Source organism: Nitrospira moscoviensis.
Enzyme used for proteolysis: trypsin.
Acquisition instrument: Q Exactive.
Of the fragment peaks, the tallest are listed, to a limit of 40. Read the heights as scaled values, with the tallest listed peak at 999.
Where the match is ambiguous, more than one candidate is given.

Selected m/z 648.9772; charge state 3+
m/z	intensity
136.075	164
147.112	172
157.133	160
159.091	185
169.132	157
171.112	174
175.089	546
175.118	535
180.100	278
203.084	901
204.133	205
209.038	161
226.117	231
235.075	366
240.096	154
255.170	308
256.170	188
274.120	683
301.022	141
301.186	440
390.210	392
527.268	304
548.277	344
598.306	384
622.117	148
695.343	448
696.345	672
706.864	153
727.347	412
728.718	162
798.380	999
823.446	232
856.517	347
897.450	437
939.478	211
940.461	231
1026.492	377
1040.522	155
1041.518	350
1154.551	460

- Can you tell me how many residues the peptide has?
  18 residues long.

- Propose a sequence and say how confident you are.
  {"MAALM[Oxidation]SGIQEVAEAHSQR": 0.99}

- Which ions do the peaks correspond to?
  171.11: int. GI
175.09: a2
175.12: y1
203.08: b2
235.08: int. M[Oxidation]S
274.12: b3
390.21: y3
527.27: y4
598.31: y5
727.35: y6
798.38: y7
897.45: y8
1026.49: y9
1154.55: y10

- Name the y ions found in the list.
  y1, y3, y4, y5, y6, y7, y8, y9 and y10.